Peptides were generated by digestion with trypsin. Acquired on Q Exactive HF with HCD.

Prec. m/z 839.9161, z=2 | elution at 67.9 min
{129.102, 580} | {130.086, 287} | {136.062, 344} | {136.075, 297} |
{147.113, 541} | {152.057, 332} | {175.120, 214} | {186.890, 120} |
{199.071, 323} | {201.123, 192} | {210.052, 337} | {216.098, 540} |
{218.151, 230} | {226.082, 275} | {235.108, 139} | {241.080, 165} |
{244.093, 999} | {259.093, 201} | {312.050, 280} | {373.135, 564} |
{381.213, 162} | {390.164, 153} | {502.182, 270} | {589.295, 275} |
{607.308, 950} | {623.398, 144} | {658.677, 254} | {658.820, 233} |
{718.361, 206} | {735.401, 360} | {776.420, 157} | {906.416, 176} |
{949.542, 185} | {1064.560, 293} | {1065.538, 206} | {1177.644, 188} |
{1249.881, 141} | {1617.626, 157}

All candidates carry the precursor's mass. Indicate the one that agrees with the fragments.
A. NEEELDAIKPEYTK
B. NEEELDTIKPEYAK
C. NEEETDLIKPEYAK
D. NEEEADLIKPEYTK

Option B. Per candidate, the matched b and y ions number 8 for A, 12 for B, 10 for C and 6 for D.

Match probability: 99%
Ions assigned: y1 at 147.113, y2 at 218.151, y3 at 381.213, y5 at 607.308, y6 at 735.401, y8 at 949.542, y9 at 1064.560, y10 at 1177.644, y12^2+ at 718.361, b2 at 244.093, b3 at 373.135, b4 at 502.182, y1-H2O at 129.102, y1-NH3 at 130.086, y2-NH3 at 201.123, y5-H2O at 589.295, b2-H2O at 226.082, a2 at 216.098, YA internal at 235.108, EE-H2O internal at 241.080, EE internal at 259.093, PEY internal at 390.164, Y immonium at 136.075